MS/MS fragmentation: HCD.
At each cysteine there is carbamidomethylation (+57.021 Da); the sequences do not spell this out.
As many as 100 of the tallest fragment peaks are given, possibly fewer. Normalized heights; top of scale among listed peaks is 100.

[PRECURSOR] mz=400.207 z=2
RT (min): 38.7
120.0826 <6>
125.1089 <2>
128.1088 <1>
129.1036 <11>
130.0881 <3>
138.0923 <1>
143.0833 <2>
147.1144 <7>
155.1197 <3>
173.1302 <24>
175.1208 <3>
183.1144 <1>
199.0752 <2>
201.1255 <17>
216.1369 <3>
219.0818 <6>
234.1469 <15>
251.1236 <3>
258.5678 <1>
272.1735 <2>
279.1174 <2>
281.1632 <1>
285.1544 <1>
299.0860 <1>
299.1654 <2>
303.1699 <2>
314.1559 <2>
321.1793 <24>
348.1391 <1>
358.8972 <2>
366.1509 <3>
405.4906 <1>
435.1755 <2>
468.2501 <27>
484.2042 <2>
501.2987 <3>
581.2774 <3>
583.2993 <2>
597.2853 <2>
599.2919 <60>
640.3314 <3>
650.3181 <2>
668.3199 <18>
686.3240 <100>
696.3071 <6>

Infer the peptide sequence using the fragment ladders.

Neutral mass 798.399 Da (precursor m/z 400.207, 2+).

The y series is read from the C-terminus and starts from water plus a proton (19.018):
y1 147.1144: +128.0966 = K
y2 234.1469: +87.0325 = S
y3 321.1793: +87.0324 = S
y4 468.2501: +147.0708 = F
y5 599.2919: +131.0418 = M
y6 686.3240: +87.0321 = S
From: last y ion; to: whole peptide (MH+); difference: 113.08 = L/I

The matching peptide is LSMFSSK; 798.395 Da is its calculated mass. These steps cannot tell L from I.

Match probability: 0.99
Explained peaks: 120.0826 -> immonium F; 129.1036 -> y1-H2O; 130.0881 -> y1-NH3; 147.1144 -> y1; 173.1302 -> a2; 183.1144 -> b2-H2O; 201.1255 -> b2; 216.1369 -> y2-H2O; 219.0818 -> SM internal; 234.1469 -> y2; 251.1236 -> MF-CO internal; 279.1174 -> MF internal; 303.1699 -> y3-H2O; 314.1559 -> b3-H2O; 321.1793 -> y3; 348.1391 -> SMF-H2O internal; 366.1509 -> SMF internal; 468.2501 -> y4; 581.2774 -> y5-H2O; 599.2919 -> y5; 668.3199 -> y6-H2O; 686.3240 -> y6